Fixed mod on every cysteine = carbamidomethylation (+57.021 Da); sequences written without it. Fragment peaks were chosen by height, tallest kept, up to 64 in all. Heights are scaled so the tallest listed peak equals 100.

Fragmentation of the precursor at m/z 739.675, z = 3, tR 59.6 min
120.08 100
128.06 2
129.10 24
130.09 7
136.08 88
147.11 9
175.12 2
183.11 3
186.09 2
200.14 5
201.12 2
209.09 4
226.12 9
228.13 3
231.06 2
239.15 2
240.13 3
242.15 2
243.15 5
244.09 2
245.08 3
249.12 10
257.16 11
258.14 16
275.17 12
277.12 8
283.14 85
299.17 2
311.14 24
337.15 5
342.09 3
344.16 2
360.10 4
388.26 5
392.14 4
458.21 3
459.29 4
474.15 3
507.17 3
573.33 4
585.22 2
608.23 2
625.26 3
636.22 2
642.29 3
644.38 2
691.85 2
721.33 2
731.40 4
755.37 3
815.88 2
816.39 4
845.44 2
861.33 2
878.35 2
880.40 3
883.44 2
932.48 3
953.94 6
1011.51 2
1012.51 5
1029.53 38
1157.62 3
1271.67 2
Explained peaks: immonium F = 120.08, y1-H2O = 129.10, y1-NH3 = 130.09, immonium Y = 136.08, y1 = 147.11, internal-AN = 186.09, internal-DD = 231.06, internal-IQ = 242.15, internal-NK = 243.15, internal-EN = 244.09, internal-ED = 245.08, internal-FE-CO = 249.12, y2-H2O = 257.16, y2-NH3 = 258.14, y2 = 275.17, internal-FE = 277.12, a2 = 283.14, b2 = 311.14, internal-EDD-H2O = 342.09, internal-EDD = 360.10, y3 = 388.26, internal-FED = 392.14, b3 = 458.21, y4 = 459.29, internal-DDEN = 474.15, internal-FEDD = 507.17, y5 = 573.33, y6 = 644.38, y13-H2O²⁺ = 691.85, y7 = 731.40, y15²⁺ = 815.88, y15²⁺+i = 816.39, y8 = 845.44, y16²⁺ = 880.40, y9 = 932.48, y17²⁺ = 953.94, y10-H2O = 1011.51, y10-NH3 = 1012.51, y10 = 1029.53, y11 = 1157.62, y12 = 1271.67
Putative peptide: FYFEDDENKPSNSANAIQK
Probability: 0.99
Modifications: none
Elemental formula: C97H141N25O35
Theoretical neutral mass: 2216.0022 Da
Intensity explained: 89%
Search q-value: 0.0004
Neutral mass: 2216.003 Da
Stretches of unproven order: F1-Y2, D5-E7

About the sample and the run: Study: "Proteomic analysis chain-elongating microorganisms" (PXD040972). The sample: organism: Clostridium kluyveri-dominated enrichment culture; material: cell pellet; medium: mineral medium. Digest: trypsin. Run on Q Exactive, fragmented with HCD.